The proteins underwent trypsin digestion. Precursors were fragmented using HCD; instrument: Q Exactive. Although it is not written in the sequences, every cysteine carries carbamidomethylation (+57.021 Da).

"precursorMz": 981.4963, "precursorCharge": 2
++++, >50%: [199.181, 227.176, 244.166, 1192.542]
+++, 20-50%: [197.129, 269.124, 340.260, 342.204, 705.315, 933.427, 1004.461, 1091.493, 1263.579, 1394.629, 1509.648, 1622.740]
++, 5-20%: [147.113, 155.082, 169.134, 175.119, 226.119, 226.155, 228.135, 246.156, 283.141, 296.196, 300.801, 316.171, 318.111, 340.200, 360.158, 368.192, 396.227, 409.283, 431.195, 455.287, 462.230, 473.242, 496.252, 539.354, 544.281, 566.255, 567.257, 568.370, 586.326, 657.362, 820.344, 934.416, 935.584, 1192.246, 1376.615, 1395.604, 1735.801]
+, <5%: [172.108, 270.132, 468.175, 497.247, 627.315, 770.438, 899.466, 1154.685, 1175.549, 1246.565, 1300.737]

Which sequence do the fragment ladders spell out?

Precursor m/z = 981.4963, charge = 2+, neutral mass = 1960.978 Da.

Take water plus a proton (19.018) as the start and read the y series from the C-terminus:
y1 175.119: +156.101 = R
y2 246.156: +71.037 = A
y4 462.230: +216.074 = a mass that would fit D + T, or E + S
y6 705.315: +243.085 = a mass that would fit D + Q, or E + N, or G + W
y7 820.344: +115.029 = D
y8 933.427: +113.083 = L/I
y9 1004.461: +71.034 = A
y10 1091.493: +87.032 = S
y11 1192.542: +101.049 = T
y12 1263.579: +71.037 = A
y13 1394.629: +131.050 = M
y14 1509.648: +115.019 = D
y15 1622.740: +113.092 = L/I
Remainder from the last y ion to MH+: 339.25 = a gap, not read here

Beginning at a proton (1.007), read the b ions from the N-terminus:
b2 227.176: +226.169 = a mass that would fit L/I + L/I
b3 340.260: +113.084 = L/I
b5 568.370: +228.110 = a mass that would fit D + L/I, or E + V, or M + P
b7 770.438: +202.068 = a mass that would fit A + M, or D + S

The steps fix <gap 226.169>LLDMATSALD<gap 243.085><gap 216.074>AR, where a mass stands for residues that they leave open. L = Leu or Ile.

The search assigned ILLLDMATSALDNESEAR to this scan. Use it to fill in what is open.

226.169: IL, 226.168 by calculation
243.085: NE, 243.086 by calculation
216.074: SE, 216.075 by calculation
The peptide's calculated mass is 1960.978 Da.

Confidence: confident, 99%
Peak assignments: 175.12: y1; 199.18: a2; 227.18: b2; 246.16: y2; 318.11: int DMA; 340.26: b3; 342.20: int LLD; 360.16: int LDM; 431.20: int LDMA; 455.29: int LLLD; 462.23: y4; 473.24: int LLDM; 568.37: b5; 705.32: y6; 770.44: b7; 820.34: y7; 933.43: y8; 1004.46: y9; 1091.49: y10; 1192.54: y11; 1246.57: y12-NH3; 1263.58: y12; 1376.62: y13-H2O; 1394.63: y13; 1509.65: y14; 1622.74: y15; 1735.80: y16